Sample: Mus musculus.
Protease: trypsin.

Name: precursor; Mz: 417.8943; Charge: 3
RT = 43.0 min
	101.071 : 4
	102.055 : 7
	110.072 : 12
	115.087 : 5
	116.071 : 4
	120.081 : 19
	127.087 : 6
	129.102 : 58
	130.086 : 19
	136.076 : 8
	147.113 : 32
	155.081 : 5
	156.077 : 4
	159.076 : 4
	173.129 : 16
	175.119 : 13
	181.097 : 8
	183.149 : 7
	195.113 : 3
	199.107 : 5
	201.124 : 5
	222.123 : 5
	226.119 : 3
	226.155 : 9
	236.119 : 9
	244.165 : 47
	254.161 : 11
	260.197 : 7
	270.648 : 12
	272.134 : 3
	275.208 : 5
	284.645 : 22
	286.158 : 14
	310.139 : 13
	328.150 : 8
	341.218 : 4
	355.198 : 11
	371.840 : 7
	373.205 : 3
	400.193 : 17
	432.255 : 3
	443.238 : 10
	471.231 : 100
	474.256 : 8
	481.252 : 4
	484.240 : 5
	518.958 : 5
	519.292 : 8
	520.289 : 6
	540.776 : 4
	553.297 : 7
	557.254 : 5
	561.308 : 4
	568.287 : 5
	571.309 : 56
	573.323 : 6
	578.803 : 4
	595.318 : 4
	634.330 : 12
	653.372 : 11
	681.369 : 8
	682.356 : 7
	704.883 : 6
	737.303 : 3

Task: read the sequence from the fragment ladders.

The precursor's neutral mass is 1250.661 Da, given m/z 417.8943 and charge 3+.

From a start of water plus a proton (19.018), the y ions read from the C-terminal end:
y1 147.113: +128.095 = K
y2 244.165: +97.052 = P
y3 373.205: +129.040 = E
y4 474.256: +101.051 = T
y5 571.309: +97.053 = P
How far from the last y ion to MH+? 680.36 = a gap of unknown composition

The b series goes from the N-terminus, and its starting value is a proton (1.007):
b2 272.134: +271.127 = tentatively D + R, order unknown
b3 400.193: +128.059 = Q
b4 471.231: +71.038 = A
b5 568.287: +97.056 = P
b6 681.369: +113.082 = L/I

These singly charged ions give only part of the sequence: [271.127 Da]QAPLPTEPK. I and L are not distinguished.

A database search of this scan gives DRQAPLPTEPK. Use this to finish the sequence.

DR accounts for the 271.127 gap (calc. 271.128).
The peptide's calculated mass is 1250.662 Da.

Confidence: secure
Peak assignments: 101.071 -> imm Q, 102.055 -> imm E, 129.102 -> y1-H2O+, 130.086 -> y1-NH3+, 147.113 -> y1+, 181.097 -> internal-PT-H2O, 199.107 -> internal-PT, 226.155 -> y2-H2O+, 236.119 -> b4++, 244.165 -> y2+, 272.134 -> b2+, 284.645 -> b5++, 286.158 -> y5++, 310.139 -> internal-PTE-H2O, 328.150 -> internal-PTE, 355.198 -> y3-H2O+, 373.205 -> y3+, 400.193 -> b3+, 443.238 -> a4+, 471.231 -> b4+, 474.256 -> y4+, 553.297 -> y5-H2O+, 568.287 -> b5+, 571.309 -> y5+, 653.372 -> a6+, 681.369 -> b6+